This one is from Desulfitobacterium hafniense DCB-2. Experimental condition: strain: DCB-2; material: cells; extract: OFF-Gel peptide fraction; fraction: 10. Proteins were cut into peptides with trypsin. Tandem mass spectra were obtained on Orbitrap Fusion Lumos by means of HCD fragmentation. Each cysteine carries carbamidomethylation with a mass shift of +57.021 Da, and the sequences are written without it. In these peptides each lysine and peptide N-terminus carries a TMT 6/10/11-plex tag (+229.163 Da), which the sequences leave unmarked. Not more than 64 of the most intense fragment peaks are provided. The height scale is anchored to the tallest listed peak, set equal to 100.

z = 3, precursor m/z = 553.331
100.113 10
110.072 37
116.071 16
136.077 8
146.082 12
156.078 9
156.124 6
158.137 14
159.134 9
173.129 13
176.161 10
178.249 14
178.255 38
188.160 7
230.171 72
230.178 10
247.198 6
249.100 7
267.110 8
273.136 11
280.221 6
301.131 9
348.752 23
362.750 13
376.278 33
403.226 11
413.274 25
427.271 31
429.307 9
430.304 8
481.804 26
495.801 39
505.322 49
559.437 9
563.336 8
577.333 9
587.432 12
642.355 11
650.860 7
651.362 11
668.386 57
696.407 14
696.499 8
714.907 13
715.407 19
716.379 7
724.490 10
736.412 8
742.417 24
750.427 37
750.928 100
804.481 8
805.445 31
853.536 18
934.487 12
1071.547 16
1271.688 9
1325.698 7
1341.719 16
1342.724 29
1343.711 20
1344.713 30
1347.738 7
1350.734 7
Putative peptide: KHEHYEK
Estimated confidence: 99%
Mods: only the fixed ones | Matched intensity: 41% | Backbone bonds with an ion: 6 of 6 | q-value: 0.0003 | Source protein: Small ribosomal subunit protein bS21 (rpsU, B8FUM7) | Location: 34-40 | Organism: Desulfitobacterium hafniense | Precursor neutral mass: 1656.971 Da
Marked peaks:
100.113 10 ?
110.072 37 imm H
116.071 16 ?
136.077 8 imm Y
146.082 12 ?
156.078 9 ?
156.124 6 ?
158.137 14 ?
159.134 9 ?
173.129 13 ?
176.161 10 ?
178.249 14 ?
178.255 38 ?
188.160 7 ?
230.171 72 cleaved tag
230.178 10 ?
247.198 6 ?
249.100 7 ?
267.110 8 ?
273.136 11 ?
280.221 6 ?
301.131 9 ?
348.752 23 ?
362.750 13 b2^2+
376.278 33 y1
403.226 11 y4^2+
413.274 25 ?
427.271 31 b3^2+
429.307 9 ?
430.304 8 ?
481.804 26 ?
495.801 39 b4^2+
505.322 49 y2
559.437 9 a1
563.336 8 ?
577.333 9 b5^2+
587.432 12 b1
642.355 11 ?
650.860 7 ?
651.362 11 y3-17
668.386 57 y3
696.407 14 ?
696.499 8 a2
714.907 13 ?
715.407 19 ?
716.379 7 ?
724.490 10 b2
736.412 8 ?
742.417 24 ?
750.427 37 ?
750.928 100 ?
804.481 8 ?
805.445 31 y4
853.536 18 b3
934.487 12 y5
1071.547 16 y6
1271.688 9 ?
1325.698 7 ?
1341.719 16 ?
1342.724 29 ?
1343.711 20 ?
1344.713 30 ?
1347.738 7 ?
1350.734 7 ?